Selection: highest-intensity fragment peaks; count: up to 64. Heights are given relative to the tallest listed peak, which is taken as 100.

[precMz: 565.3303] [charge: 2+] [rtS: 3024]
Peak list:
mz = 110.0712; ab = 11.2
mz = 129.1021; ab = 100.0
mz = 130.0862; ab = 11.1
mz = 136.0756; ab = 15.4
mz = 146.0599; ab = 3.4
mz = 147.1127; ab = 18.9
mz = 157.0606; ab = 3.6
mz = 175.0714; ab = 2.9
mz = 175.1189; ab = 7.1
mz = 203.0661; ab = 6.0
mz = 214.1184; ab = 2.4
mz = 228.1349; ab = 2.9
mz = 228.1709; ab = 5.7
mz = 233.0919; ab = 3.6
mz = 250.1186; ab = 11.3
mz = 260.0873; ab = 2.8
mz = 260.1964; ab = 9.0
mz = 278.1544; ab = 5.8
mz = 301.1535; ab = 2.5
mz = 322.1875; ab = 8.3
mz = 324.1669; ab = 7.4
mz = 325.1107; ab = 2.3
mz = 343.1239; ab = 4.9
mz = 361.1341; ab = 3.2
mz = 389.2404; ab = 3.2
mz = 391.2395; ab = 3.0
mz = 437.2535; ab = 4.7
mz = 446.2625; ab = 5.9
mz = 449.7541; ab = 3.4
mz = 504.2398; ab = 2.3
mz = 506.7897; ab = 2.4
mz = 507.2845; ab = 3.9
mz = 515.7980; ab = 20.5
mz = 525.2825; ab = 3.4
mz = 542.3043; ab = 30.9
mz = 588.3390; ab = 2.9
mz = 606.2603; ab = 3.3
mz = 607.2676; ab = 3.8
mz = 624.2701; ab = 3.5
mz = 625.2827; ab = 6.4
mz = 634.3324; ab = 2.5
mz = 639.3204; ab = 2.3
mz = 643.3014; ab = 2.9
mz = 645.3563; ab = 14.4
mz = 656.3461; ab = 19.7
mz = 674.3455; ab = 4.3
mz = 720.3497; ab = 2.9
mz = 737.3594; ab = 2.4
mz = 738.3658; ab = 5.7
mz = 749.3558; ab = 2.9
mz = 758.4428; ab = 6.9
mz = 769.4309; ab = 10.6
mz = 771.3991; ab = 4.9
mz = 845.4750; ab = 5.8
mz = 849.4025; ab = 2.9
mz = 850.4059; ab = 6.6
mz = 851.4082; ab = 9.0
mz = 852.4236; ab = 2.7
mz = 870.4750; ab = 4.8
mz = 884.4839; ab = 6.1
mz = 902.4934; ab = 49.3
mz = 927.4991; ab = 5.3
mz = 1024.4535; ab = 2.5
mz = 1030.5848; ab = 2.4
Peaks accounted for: 147.1127 [y1] | 260.1964 [y2] | 389.2404 [y3] | 446.2625 [y4] | 588.3390 [y6] | 645.3563 [y7] | 758.4428 [y8] | 845.4750 [y9] | 902.4934 [y10] | 1030.5848 [y11] | 515.7980 [y11^2] | 228.1709 [b2] | 870.4750 [b10] | 129.1021 [y1-H2O] | 130.0862 [y1-NH3] | 884.4839 [y10-H2O] | 506.7897 [y11-H2O^2] | 507.2845 [y11-NH3^2]
Proposed peptide: VKGSLGAAGELK (secure, 99%)
PTMs: none
Chemical formula: C49H88N14O16
Calculated mass: 1128.6503 Da
Precursor mass error: -3.7 ppm
Cleavages seen: 10 of 11
Precursor neutral mass: 1128.646 Da

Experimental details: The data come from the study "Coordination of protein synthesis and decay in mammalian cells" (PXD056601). Biological source: Mus musculus. Protease: trypsin. Fragmentation was carried out by HCD, with Orbitrap Exploris 480 as the instrument.